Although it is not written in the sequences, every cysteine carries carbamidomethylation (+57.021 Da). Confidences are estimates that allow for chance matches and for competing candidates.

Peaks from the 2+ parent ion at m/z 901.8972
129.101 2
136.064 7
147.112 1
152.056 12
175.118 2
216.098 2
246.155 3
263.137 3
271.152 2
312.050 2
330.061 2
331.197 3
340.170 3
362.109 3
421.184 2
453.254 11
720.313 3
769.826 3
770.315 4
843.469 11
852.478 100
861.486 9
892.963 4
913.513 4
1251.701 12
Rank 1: KKPGMPNVS(ph)NDLS(ph)QK
How sure: 45%
Neutral mass: 1801.780 Da
Explained peaks: {"129.101": "y1-H2O", "147.112": "y1", "852.478": "b8"}

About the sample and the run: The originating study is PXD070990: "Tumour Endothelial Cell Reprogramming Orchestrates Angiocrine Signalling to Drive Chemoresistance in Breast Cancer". The biological source of the sample is Mus musculus. Recorded for this sample: strain: MMTV-PyMT tumour-derived cancer cells; material: cultured tumour epithelial cells; time: 2 days; extract: phosphopeptides (TiO2 enrichment). The sample was digested using trypsin. The instrument was Q Exactive.